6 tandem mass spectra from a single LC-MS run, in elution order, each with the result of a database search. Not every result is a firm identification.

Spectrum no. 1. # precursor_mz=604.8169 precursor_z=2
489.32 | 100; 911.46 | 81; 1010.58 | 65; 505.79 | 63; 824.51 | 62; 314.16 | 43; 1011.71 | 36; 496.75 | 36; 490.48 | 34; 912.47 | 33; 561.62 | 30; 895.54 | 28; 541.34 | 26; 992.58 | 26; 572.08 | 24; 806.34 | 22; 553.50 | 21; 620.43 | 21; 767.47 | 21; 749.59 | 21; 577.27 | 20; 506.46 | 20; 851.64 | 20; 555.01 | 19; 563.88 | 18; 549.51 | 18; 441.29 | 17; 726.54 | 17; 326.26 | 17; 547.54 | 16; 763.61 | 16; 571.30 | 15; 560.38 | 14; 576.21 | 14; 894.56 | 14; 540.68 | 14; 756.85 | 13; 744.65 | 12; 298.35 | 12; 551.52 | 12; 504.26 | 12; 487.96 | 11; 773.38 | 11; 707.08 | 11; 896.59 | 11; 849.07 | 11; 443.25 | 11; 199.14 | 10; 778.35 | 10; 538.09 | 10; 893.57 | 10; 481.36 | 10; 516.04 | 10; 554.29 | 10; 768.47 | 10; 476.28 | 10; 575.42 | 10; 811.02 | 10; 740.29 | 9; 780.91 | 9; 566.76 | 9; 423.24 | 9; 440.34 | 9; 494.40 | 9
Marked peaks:
mz,ion
423.24,y3
551.52,y4
767.47,y6
824.51,y7
911.46,y8
1010.58,y9
505.79,y9^2
199.14,b2
298.35,b3
992.58,y9-18
912.47,y8 M+1
1011.71,y9 M+1
Candidate: VVVSGTDQTFR, firm, 99%
Precursor error: -0.4 ppm
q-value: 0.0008
Taxon: Haloferax volcanii

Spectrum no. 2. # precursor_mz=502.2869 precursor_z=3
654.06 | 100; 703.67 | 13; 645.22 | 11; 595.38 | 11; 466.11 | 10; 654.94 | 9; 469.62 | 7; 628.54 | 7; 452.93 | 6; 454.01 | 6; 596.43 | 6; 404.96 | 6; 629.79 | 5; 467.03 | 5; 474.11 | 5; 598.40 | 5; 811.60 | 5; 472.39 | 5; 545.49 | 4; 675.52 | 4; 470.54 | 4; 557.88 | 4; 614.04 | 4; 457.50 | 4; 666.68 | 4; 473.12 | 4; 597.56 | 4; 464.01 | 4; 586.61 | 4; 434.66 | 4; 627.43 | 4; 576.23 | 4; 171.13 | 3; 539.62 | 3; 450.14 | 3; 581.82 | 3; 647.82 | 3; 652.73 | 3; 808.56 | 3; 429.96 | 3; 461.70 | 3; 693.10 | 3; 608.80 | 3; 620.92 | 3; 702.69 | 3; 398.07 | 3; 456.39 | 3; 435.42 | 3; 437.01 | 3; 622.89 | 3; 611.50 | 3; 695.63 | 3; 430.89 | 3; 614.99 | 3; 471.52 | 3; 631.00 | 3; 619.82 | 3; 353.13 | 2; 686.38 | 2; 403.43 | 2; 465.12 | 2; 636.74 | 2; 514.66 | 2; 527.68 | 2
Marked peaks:
mz,ion
595.38,y5
808.56,y7
654.06,y12^2
703.67,y13^2
598.40,b6
811.60,b8
645.22,y12-18^2 or y12-17^2
Candidate: VVDNVAVNVTIHPK, firm, 99%
Precursor error: -1.4 ppm
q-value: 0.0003

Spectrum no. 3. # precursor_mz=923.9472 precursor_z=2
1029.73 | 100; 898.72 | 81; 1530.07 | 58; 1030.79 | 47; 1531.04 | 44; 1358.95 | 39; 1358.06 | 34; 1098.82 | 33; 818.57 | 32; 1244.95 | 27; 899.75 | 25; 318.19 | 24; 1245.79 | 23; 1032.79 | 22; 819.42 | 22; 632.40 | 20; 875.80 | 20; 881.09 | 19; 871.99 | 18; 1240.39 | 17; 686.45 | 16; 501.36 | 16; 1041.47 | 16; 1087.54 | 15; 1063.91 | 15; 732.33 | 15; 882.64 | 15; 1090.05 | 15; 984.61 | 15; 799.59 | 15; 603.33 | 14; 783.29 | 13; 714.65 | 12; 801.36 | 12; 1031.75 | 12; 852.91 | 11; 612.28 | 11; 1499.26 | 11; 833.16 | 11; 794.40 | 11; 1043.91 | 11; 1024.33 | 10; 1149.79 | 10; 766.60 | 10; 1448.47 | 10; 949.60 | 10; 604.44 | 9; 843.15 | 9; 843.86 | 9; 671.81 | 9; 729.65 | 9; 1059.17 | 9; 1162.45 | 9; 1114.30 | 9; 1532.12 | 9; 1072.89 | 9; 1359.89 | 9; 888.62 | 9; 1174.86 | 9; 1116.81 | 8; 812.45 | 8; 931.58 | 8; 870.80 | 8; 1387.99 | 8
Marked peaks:
mz,ion
318.19,y3
603.33,y6
818.57,y8
949.60,y9
686.45,b6
799.59,b7
898.72,b8
1029.73,b9
1116.81,b10
1244.95,b11
1358.06,b12
1530.07,b14
931.58,y9-18
1387.99,y13-18
1098.82,b10-18
870.80,a8
819.42,y8 M+1
899.75,b8 M+1
1030.79,b9 M+1
1245.79,b11 M+1
1531.04,b14 M+1
Candidate: LRTAEDLVMSQLGDPDS, firm, 99%
Precursor error: +1.1 ppm
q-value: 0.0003
Taxon: Haloferax volcanii

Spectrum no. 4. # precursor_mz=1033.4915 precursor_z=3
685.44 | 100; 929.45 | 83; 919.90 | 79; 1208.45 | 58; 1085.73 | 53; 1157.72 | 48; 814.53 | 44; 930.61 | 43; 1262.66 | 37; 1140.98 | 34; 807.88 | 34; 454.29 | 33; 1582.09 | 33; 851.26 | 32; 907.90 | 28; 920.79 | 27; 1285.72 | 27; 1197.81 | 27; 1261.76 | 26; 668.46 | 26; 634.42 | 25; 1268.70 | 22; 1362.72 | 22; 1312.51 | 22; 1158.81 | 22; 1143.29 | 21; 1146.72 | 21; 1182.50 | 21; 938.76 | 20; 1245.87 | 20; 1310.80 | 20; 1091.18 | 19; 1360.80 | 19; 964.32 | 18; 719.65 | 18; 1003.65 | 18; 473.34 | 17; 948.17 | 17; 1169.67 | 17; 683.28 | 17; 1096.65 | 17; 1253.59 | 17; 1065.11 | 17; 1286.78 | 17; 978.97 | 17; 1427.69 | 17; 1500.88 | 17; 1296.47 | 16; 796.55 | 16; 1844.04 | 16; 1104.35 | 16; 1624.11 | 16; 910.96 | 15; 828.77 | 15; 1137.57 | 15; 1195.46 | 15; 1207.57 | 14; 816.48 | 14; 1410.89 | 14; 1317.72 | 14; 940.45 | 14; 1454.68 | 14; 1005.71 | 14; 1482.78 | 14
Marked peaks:
mz,ion
473.34,y4
685.44,y6
814.53,y7
929.45,y8
1157.72,y10
1285.72,y11
919.90,y16^2
1091.18,y19^2
1146.72,b9
1261.76,b10
907.90,b15^2
1085.73,b18^2
1143.29,b19^2
1207.57,b20^2
668.46,y6-17
796.55,y7-18
1268.70,y11-17
1482.78,y13-17
1003.65,a8
930.61,y8 M+1
1158.81,y10 M+1
1286.78,y11 M+1
Candidate: ELEERFNLDDPQIDVQEVDEPDLNAR, good, 90%
Precursor error: +1.6 ppm
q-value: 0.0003
Taxon: Haloferax volcanii

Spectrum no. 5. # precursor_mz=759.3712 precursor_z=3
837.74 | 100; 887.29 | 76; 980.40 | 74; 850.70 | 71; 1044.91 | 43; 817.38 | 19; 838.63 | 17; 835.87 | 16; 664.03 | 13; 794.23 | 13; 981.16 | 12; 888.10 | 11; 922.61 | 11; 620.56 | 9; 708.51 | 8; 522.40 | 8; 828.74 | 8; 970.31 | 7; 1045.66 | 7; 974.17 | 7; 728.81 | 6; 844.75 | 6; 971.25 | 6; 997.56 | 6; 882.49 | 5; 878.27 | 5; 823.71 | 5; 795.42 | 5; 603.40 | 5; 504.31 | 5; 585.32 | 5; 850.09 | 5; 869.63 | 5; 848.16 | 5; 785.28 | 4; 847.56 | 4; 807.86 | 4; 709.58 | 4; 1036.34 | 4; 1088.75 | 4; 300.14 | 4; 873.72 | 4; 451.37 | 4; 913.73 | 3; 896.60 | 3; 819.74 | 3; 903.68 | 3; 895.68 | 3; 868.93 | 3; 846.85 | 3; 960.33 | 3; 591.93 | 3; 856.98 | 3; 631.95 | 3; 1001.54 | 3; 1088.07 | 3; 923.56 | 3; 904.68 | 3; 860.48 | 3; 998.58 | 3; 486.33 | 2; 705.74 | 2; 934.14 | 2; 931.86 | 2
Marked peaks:
mz,ion
451.37,y3
522.40,y4
708.51,y5
882.49,y7
997.56,y8
620.56,y11^2
664.03,y12^2
794.23,y14^2
837.74,y15^2
887.29,y16^2
980.40,y17^2
1044.91,y18^2
1088.07,y19^2
504.31,b4
603.40,b5
585.32,b5-18
922.61,a8
709.58,y5 M+1
998.58,y8 M+1
Candidate: TSEWVSLFSGGKDSSWALYR, firm, 99%
Precursor error: +0.4 ppm
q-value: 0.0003

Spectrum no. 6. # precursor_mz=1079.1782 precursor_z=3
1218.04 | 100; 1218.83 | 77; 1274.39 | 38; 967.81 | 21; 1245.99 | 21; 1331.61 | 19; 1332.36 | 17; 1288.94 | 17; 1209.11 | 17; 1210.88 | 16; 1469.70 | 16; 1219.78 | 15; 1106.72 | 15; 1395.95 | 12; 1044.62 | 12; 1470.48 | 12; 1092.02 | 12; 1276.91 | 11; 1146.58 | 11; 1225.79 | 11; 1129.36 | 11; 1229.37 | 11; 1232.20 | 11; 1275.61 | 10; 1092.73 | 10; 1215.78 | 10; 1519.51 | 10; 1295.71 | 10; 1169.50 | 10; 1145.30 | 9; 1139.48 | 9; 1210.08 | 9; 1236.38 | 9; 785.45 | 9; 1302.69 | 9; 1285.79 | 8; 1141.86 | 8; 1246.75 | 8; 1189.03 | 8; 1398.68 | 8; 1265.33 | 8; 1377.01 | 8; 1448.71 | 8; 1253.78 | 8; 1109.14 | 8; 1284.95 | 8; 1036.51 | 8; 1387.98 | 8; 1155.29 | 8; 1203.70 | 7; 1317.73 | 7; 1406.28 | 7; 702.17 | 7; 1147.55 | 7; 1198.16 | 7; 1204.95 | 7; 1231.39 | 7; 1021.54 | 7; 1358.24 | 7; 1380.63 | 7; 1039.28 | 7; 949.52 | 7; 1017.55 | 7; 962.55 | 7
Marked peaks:
mz,ion
967.81,y15^2
1218.04,y20^2
1274.39,y21^2
1395.95,y23^2
1302.69,b12
785.45,b7-17
Candidate: AKVFENLPNTGMPTAFDDFEEFQRFER, tentative, 60%

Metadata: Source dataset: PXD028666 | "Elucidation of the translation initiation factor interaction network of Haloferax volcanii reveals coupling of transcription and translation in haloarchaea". The biological source of the sample is Haloferax volcanii. The study maps the protein-protein interaction network of archaeal translation initiation factors and RNA polymerase subunits in Haloferax volcanii. N-terminally His6-tagged baits were overproduced in deletion or wild-type strains, affinity isolated under high salt, and co-isolated proteins identified by LC-MS/MS, with DHFR-overproducing and empty-vector strains as negative controls, in three biological replicates. Conditions of this sample: material: cytoplasmic extract, nickel affinity eluate; extract: His6-tag co-affinity isolation, tryptic digest. The enzyme used for digestion was trypsin. Instrument: LTQ Orbitrap Velos (fragmentation by CID). Fragment masses are of low resolution, good to about 0.5 m/z.